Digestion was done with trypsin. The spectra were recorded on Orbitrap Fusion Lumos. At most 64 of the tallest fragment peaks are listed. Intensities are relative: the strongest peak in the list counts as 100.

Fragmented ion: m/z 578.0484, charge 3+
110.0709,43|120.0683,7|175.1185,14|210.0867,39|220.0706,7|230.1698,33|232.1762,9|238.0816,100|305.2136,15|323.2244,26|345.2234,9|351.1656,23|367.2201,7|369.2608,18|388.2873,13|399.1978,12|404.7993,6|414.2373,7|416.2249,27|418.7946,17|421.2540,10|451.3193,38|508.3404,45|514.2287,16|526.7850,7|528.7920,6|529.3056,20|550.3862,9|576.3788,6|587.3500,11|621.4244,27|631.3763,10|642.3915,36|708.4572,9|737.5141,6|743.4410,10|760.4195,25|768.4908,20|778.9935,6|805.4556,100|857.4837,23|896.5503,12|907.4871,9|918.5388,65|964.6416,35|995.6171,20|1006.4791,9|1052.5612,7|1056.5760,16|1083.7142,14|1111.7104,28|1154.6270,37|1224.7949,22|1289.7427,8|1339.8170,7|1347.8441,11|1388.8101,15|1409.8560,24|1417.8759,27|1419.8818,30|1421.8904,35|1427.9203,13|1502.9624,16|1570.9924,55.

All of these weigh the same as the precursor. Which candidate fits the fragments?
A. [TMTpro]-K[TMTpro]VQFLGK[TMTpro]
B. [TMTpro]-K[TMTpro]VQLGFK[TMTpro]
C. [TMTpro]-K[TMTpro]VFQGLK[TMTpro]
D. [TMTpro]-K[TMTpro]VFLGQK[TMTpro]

A, peptide [TMTpro]-K[TMTpro]VQFLGK[TMTpro]. Matched b and y ions stand at 12 for A, 8 for B, 8 for C and 6 for D.

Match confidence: secure, 99%
Fragment annotation: 305.21: whole tag, 369.26: b_1^2+, 418.79: b_2^2+, 451.32: y_1, 508.34: y_2, 621.42: y_3, 737.51: b_1, 768.49: y_4, 896.55: y_5, 964.64: b_3, 995.62: y_6, 1083.71: a_4, 1111.71: b_4, 1224.79: b_5